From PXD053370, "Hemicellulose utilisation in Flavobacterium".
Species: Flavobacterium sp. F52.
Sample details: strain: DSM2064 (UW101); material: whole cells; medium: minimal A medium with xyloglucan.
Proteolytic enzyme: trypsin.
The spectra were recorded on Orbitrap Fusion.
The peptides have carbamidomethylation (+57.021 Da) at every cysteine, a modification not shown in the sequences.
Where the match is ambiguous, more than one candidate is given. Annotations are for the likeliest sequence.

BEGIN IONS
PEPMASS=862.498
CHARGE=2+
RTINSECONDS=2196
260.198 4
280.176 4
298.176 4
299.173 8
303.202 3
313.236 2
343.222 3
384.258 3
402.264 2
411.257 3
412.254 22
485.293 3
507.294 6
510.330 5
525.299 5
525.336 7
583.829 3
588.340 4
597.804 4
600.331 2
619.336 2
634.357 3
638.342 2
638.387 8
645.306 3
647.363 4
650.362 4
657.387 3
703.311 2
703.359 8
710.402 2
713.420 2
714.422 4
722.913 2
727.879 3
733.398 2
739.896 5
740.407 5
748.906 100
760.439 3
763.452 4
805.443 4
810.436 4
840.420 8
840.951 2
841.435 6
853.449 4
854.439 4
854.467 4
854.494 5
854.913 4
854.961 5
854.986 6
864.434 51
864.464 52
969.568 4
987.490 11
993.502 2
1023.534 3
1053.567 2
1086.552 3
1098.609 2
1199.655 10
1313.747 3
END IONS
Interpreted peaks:
| m/z | ion |
|---|---|
| 260.198 | y2 |
| 969.568 | y8 |
| 485.293 | y8^2 |
| 1098.609 | y9 |
| 1199.655 | y10 |
| 600.331 | y10^2 |
| 713.420 | y12^2 |
| 299.173 | b3 |
| 412.254 | b4 |
| 525.336 | b5 |
| 854.494 | y7-18 |
| 384.258 | a4 |
Call: AQVLITEPIRDLDIK
Estimated confidence: 0.90
Other possibilities: none
PTMs: none; Chemical formula: C77H134N20O24; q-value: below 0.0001; Order taken from the database: A1-V3, P8-D13, I14-K15